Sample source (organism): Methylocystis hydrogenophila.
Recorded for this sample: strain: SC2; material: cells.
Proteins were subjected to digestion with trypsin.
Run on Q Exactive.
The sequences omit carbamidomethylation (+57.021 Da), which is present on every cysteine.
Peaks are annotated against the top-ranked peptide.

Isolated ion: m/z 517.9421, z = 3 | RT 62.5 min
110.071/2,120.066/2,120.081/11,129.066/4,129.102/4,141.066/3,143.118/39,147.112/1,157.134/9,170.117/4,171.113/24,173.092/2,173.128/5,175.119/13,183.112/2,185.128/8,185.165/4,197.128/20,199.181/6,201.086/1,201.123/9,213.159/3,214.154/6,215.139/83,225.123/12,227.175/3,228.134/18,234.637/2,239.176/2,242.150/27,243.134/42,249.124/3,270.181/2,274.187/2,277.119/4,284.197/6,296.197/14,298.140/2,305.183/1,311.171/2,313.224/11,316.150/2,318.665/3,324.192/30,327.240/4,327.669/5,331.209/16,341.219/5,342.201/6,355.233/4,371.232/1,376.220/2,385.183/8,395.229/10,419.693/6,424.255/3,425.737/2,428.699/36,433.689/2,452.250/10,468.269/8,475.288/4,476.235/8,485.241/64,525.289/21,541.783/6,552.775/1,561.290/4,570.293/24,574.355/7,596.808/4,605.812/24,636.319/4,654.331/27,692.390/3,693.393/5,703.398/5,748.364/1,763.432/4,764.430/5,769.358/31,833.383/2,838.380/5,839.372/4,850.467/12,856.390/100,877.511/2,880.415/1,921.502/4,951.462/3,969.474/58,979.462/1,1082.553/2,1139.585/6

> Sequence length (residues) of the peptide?
It has 15 residues.

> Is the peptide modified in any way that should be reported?
None to report.

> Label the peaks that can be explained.
Imm-H at 110.071, AG internal at 129.066, VA-CO internal at 143.118, VA internal at 171.113, LS-CO internal at 173.128, y1 at 175.119, LS-H2O internal at 183.112, LV-CO internal at 185.165, IL-CO internal at 199.181, LS internal at 201.123, LV internal at 213.159, a2 at 215.139, b2-H2O at 225.123, IL internal at 227.175, VAG internal at 228.134, y4(2+) at 234.637, AGI internal at 242.150, b2 at 243.134, y2 at 274.187, LVA internal at 284.197, LSD-H2O internal at 298.140, LSD internal at 316.150, y6-H2O(2+) at 318.665, b3-H2O at 324.192, y6(2+) at 327.669, y3 at 331.209, LVAG internal at 341.219, b3 at 342.201, AGIL internal at 355.233, y7(2+) at 385.183, b4-H2O at 395.229, y8-H2O(2+) at 419.693, y8(2+) at 428.699, b5-H2O at 452.250, y4 at 468.269, y9-H2O(2+) at 476.235, y9(2+) at 485.241, y5 at 525.289, y10(2+) at 541.783, y11-H2O(2+) at 561.290, y11(2+) at 570.293, y12-H2O(2+) at 596.808, y12(2+) at 605.812, y6-H2O at 636.319, y6 at 654.331, y7 at 769.358, y8-H2O at 838.380, y8 at 856.390, y9-H2O at 951.462, y9 at 969.474, y10 at 1082.553, y11 at 1139.585

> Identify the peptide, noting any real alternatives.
{"ELVAGILSDEGHGVR": "99%"}

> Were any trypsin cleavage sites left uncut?
No, none.

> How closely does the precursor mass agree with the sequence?
Theory gives m/z 517.9424; the error is then -0.5 ppm.

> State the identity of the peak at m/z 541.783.
Peak at m/z 541.783, assigned y10(2+): the last 10 residues (ILSDEGHGVR), charge 2+.